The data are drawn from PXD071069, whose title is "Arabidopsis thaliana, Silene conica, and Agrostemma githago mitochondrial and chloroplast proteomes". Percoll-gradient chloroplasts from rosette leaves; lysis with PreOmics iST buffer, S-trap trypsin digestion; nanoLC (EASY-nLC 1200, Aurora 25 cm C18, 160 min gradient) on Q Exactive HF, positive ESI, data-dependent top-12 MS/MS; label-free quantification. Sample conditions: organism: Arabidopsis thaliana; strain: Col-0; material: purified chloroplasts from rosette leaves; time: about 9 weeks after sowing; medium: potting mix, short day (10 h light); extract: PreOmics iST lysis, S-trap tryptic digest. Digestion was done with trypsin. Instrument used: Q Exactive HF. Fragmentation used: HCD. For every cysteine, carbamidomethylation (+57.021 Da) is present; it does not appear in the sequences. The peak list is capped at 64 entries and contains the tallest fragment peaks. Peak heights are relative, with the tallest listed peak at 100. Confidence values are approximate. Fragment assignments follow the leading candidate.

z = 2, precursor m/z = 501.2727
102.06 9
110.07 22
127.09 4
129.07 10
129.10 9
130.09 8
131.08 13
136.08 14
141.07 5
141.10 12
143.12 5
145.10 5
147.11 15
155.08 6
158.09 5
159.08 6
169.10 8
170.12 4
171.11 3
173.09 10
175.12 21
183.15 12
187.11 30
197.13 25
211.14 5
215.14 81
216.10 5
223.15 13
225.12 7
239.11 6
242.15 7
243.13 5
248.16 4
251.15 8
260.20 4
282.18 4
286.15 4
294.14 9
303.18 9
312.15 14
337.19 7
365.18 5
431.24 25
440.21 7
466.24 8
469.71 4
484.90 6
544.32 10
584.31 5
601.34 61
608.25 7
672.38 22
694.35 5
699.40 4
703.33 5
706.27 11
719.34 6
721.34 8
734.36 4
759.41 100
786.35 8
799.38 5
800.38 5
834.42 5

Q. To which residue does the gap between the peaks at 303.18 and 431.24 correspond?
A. The separation is 128.06, consistent with glutamine (Q) at residue mass 128.06.

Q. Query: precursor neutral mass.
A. Result 1000.531 Da; calc: (m/z − 1.00728) × 2.

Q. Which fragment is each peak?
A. 175.12 is y1 +R; 303.18 is y2 +Q; 431.24 is y3 +Q; 544.32 is y4 +I; 601.34 is y5 +G; 672.38 is y6 +A; 759.41 is y7 +S; 243.13 is b2 +EI; 158.09 is y1-NH3; 286.15 is y2-NH3; 584.31 is y5-NH3; 225.12 is b2-H2O; 312.15 is b3-H2O; 440.21 is b5-H2O; 102.06 is a1; 215.14 is a2; 129.07 is int. AG; 131.08 is int. SA-CO; 141.07 is int. SA-H2O; 143.12 is int. GI-CO; 159.08 is int. SA; 171.11 is int. GI; 216.10 is int. SAG; 242.15 is int. IQ

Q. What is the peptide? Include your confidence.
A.
#1 EISAGIQQR [99%]

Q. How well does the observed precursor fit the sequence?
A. A theoretical m/z of 501.2724 puts the error at +0.7 ppm.

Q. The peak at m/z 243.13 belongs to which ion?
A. The signal at m/z 243.13 corresponds to b2, namely the first 2 residues (EI), charge 1+.

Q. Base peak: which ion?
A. Ion: y7. m/z: 759.41. Corresponds to the last 7 residues (SAGIQQR), charge 1+.

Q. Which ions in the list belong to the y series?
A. y1, y2, y3, y4, y5, y6 and y7.